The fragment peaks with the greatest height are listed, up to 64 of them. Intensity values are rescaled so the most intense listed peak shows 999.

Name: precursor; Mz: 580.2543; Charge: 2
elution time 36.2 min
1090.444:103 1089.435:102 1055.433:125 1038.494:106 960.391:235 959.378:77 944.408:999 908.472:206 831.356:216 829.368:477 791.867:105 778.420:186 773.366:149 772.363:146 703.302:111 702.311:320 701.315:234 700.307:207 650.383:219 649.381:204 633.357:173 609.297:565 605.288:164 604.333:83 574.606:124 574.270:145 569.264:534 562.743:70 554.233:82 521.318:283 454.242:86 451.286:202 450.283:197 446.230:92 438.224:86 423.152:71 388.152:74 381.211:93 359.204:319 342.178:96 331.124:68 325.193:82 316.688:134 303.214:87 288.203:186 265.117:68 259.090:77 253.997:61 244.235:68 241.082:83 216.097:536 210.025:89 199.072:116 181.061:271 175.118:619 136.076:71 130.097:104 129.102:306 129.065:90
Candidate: SQDGYSYPSR
Estimated probability: 99%
Mods: none; Elemental formula: C49H70N14O19; Mass error: -0.1 ppm; Matched intensity: 33%; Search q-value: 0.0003; Protein match: Low-density lipoprotein receptor (A0A8C2M491); Position in protein: 835-844; Species: Cricetulus griseus; Precursor neutral mass: 1158.494 Da; Residues whose order the peaks leave open: S1-Q2, S6-Y7, P8-S9
Marked peaks:
1090.444:103 [?] 1089.435:102 [?] 1055.433:125 [y9-NH3] 1038.494:106 [?] 960.391:235 [?] 959.378:77 [?] 944.408:999 [y8] 908.472:206 [?] 831.356:216 [?] 829.368:477 [?] 791.867:105 [?] 778.420:186 [?] 773.366:149 [?] 772.363:146 [y6] 703.302:111 [?] 702.311:320 [?] 701.315:234 [?] 700.307:207 [?] 650.383:219 [?] 649.381:204 [?] 633.357:173 [?] 609.297:565 [y5] 605.288:164 [?] 604.333:83 [?] 574.606:124 [?] 574.270:145 [?] 569.264:534 [?] 562.743:70 [?] 554.233:82 [?] 521.318:283 [?] 454.242:86 [?] 451.286:202 [?] 450.283:197 [?] 446.230:92 [?] 438.224:86 [?] 423.152:71 [int DGYS] 388.152:74 [?] 381.211:93 [?] 359.204:319 [y3] 342.178:96 [y3-NH3] 331.124:68 [b3] 325.193:82 [?] 316.688:134 [?] 303.214:87 [?] 288.203:186 [?] 265.117:68 [?] 259.090:77 [?] 253.997:61 [?] 244.235:68 [?] 241.082:83 [?] 216.097:536 [b2] 210.025:89 [?] 199.072:116 [b2-NH3] 181.061:271 [?] 175.118:619 [y1] 136.076:71 [imm(Y)] 130.097:104 [?] 129.102:306 [?] 129.065:90 [?]
Probable co-eluting peptide: RPAEDMEEEQAFKR (3+), giving y2 303.214, y3 450.283, b4 454.242, y4 521.318, b5 569.264, y5 649.381, b6 700.307, y6 778.420

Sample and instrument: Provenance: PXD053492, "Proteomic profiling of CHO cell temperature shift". Species of origin: Cricetulus griseus. Recorded for this sample: strain: CHO-K1 (monoclonal antibody producing); material: cells; medium: SFM-II; treatment: 37 °C (no shift). Digestion was done with trypsin. MS/MS on Orbitrap Eclipse, fragmentation by HCD.